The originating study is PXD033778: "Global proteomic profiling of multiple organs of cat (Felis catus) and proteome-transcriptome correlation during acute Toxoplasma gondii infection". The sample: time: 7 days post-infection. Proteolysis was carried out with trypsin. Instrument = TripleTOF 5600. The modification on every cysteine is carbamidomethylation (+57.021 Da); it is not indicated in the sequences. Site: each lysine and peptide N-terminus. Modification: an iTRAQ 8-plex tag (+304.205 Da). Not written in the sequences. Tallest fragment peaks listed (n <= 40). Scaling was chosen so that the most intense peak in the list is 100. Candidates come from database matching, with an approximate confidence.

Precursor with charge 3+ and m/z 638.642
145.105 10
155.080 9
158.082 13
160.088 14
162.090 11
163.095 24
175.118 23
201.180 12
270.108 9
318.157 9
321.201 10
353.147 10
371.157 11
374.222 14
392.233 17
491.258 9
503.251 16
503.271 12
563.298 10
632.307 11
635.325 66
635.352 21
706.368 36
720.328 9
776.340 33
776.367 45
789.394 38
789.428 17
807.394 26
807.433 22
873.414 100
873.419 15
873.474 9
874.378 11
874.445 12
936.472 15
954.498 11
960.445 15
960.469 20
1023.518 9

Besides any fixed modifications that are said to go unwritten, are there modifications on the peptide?
No, none to report.

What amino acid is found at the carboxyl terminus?
Arginine, i.e. R.

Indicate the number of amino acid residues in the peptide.
15 amino acid residues.

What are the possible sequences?
SQDATFSPGSEQAER - almost certain

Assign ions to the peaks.
155.080: PG internal
175.118: y1
371.157: PGSE internal
503.251: y4
503.271: b2-NH3
632.307: y5
635.325: b3
706.368: b4
776.340: y7
789.394: b5-H2O
873.414: y8
936.472: b6-H2O
954.498: b6
960.445: y9
1023.518: b7-H2O

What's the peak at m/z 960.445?
m/z: 960.445 | Ion: y9 | Description: the last 9 residues (SPGSEQAER), charge 1+

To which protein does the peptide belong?
Zinc finger C3HC-type containing 1 (ZC3HC1, A0ABI7WLL7), residues 329 to 343.

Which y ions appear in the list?
y1, y4, y5, y7, y8 and y9.